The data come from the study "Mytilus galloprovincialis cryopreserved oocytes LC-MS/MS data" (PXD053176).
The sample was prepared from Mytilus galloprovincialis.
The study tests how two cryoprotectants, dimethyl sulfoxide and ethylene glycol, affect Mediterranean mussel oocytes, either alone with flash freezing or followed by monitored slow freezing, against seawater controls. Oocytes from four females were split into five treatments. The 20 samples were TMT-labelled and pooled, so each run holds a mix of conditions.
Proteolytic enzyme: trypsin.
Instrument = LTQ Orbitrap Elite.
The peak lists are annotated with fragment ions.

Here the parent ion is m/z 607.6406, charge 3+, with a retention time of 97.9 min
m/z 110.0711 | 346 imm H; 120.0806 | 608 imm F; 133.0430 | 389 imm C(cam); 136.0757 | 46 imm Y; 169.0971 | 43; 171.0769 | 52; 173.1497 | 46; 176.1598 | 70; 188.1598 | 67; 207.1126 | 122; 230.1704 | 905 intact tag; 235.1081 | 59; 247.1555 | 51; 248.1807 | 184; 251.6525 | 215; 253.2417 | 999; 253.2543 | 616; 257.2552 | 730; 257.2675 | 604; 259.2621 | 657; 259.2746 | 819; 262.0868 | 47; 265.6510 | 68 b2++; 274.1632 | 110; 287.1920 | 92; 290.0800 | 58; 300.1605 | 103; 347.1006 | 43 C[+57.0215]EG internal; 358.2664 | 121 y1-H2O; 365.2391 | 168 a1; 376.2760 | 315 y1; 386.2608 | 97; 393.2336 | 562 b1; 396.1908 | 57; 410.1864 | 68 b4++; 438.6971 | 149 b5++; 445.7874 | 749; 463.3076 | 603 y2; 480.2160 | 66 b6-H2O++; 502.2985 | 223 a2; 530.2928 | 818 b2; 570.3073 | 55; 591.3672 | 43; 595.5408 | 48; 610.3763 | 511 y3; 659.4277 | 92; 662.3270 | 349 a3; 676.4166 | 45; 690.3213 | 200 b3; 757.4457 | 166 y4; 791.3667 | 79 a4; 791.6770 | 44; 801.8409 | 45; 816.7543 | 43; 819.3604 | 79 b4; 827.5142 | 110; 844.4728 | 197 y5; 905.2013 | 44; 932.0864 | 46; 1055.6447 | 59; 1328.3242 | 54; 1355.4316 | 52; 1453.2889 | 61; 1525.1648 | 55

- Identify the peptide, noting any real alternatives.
  [+229.1629]-YHC[+57.0215]EGTSFFSK[+229.1629]
Chance of being right: 0.99
Other candidates: n/a

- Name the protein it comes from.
  C-type lectin domain-containing protein (MGAL_10B036601, A0A8B6CIV9), residues 329 to 339.

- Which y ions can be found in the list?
  y1, y2, y3, y4 and y5.

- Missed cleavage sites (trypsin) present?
  Missed cleavages: none.